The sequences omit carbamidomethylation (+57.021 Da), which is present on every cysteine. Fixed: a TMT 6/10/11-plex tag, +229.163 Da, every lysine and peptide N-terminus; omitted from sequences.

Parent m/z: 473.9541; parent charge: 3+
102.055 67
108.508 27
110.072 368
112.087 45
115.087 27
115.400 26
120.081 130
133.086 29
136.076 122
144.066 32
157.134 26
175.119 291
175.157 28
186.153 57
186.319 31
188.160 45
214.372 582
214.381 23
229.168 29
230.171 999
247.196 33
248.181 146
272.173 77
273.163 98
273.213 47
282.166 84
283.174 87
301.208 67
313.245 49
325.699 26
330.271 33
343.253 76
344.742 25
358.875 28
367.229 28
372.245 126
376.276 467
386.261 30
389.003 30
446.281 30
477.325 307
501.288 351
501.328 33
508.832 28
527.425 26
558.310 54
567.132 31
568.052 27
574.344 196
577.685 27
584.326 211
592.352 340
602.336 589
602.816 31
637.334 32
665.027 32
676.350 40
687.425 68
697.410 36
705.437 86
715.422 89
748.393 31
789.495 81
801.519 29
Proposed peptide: AAETIIDTK [99%]
Modified residues: only the fixed ones
Theoretical neutral mass: 1418.8386 Da
Mass error: +1.3 ppm
Share of listed intensity explained: 55%
Backbone bonds with an ion: 8 of 8
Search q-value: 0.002
Species: Homo sapiens
Measured neutral mass: 1418.840 Da
Assignments: {"102.055": "imm. E", "230.171": "intact tag", "273.213": "a1", "301.208": "b1", "372.245": "b2", "376.276": "y1", "477.325": "y2", "501.288": "b3", "574.344": "y3-H2O", "584.326": "b4-H2O", "592.352": "y3", "602.336": "b4", "687.425": "y4-H2O", "697.410": "b5-H2O", "705.437": "y4", "715.422": "b5"}

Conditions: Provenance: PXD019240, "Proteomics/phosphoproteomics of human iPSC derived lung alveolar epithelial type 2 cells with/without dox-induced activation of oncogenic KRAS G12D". The sample comes from Homo sapiens. Recorded for this sample: strain: iPSC line with NKX2-1 GFP and SFTPC tdTomato reporters; material: iPSC-derived alveolar epithelial type 2 cells; genotype: doxycycline-inducible KRAS G12D in AAVS1; extract: whole proteome; tmt mix: doxycycline vs vehicle. The proteins had been digested by trypsin. Tandem mass spectra were obtained on Q Exactive HF-X. Note that fragments of known charge are reported as if singly charged.